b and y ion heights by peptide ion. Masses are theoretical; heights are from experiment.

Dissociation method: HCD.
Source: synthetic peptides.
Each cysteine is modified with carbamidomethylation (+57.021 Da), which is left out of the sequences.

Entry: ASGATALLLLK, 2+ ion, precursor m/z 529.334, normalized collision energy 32
147.113[20] <y1>
159.076[52] <b2>
216.098[34] <b3>
260.197[24] <y2>
287.135[15] <b4>
373.281[25] <y3>
386.271[6] <y7++>
388.183[6] <b5>
421.789[1] <y8++>
459.220[2] <b6>
486.365[24] <y4>
493.816[1] <y10++>
572.304[2] <b7>
599.449[36] <y5>
670.486[59] <y6>
685.388[1] <b8>
771.534[100] <y7>
842.571[25] <y8>
899.592[94] <y9>
986.624[19] <y10>

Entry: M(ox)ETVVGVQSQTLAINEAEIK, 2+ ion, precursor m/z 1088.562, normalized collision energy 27
147.113[5] <y1>
260.197[12] <y2>
277.085[52] <b2>
378.133[41] <b3>
389.239[11] <y3>
460.277[17] <y4>
477.201[60] <b4>
576.270[39] <b5>
589.319[11] <y5>
633.291[25] <b6>
703.362[61] <y6>
732.360[22] <b7>
816.446[31] <y7>
850.465[5] <y16++>
860.418[11] <b8>
887.483[53] <y8>
1000.567[24] <y9>
1101.615[32] <y10>
1229.674[12] <y11>
1316.706[49] <y12>
1360.678[4] <b13>
1444.764[72] <y13>
1473.762[3] <b14>
1543.833[22] <y14>
1600.854[100] <y15>
1699.922[47] <y16>
1798.991[4] <y17>

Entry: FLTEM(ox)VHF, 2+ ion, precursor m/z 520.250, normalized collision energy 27
166.086[1] <y1>
261.160[23] <b2>
303.145[13] <y2>
362.207[2] <b3>
390.173[7] <y6++>
402.214[2] <y3>
437.710[9] <b7++>
446.715[4] <y7++>
549.249[5] <y4>
678.292[12] <y5>
779.339[100] <y6>
874.413[3] <b7>
892.423[12] <y7>